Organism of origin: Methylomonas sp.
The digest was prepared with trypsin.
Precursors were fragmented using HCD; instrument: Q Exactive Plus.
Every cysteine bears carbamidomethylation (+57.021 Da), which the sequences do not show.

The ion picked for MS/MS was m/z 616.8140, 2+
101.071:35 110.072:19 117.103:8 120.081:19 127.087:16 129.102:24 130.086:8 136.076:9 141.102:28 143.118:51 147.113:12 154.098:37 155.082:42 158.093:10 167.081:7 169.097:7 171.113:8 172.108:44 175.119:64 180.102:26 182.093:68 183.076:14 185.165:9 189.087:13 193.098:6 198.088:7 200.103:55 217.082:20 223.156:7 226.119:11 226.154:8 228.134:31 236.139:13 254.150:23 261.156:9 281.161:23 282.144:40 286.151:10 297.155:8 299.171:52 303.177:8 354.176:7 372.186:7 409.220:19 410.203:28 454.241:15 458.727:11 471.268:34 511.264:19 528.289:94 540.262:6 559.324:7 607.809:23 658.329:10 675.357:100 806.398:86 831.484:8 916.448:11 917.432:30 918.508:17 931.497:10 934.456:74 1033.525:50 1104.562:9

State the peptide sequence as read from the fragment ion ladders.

Precursor record: m/z 616.8140 | charge 2+ | neutral mass 1231.613 Da.

y ions: C-terminus first, starting mass water plus a proton (19.018):
y1 175.119: +156.101 = R
y2 303.177: +128.058 = Q
y4 471.268: +168.091 = a gap consistent with A + P
y5 528.289: +57.021 = G
y6 675.357: +147.068 = F
y7 806.398: +131.041 = M
y8 934.456: +128.058 = Q
y9 1033.525: +99.069 = V
y10 1104.562: +71.037 = A
From the last y ion to the whole peptide (MH+): 128.06 = Q

The b series goes from the N-terminus, and its starting value is a proton (1.007):
b2 200.103: +199.096 = a gap consistent with A + Q
b3 299.171: +99.068 = V

These steps get as far as QAVQMFG[gap 168.091]QR, leaving the gaps open.

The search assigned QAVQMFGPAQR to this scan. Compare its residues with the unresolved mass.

Gap 168.091 -> PA (168.090)
Its calculated mass is 1231.613 Da, and the precursor gives 1231.613.

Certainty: confident
Fragment annotation:
101.071 → a1
120.081 → imm(F)
127.087 → int. GP-CO
141.102 → int. PA-CO
143.118 → int. AV-CO
155.082 → int. GP
158.093 → y1-NH3
169.097 → int. PA
171.113 → int. AV
172.108 → a2
175.119 → y1
182.093 → b2-H2O
183.076 → b2-NH3
200.103 → b2
226.119 → int. GPA
228.134 → int. VQ
281.161 → b3-H2O
282.144 → b3-NH3
286.151 → y2-NH3
297.155 → int. PAQ
299.171 → b3
303.177 → y2
354.176 → int. GPAQ
409.220 → b4-H2O
410.203 → b4-NH3
454.241 → y4-NH3
471.268 → y4
511.264 → y5-NH3
528.289 → y5
540.262 → b5-H2O
607.809 → p-H2O²⁺
658.329 → y6-NH3
675.357 → y6
806.398 → y7
917.432 → y8-NH3
934.456 → y8
1033.525 → y9
1104.562 → y10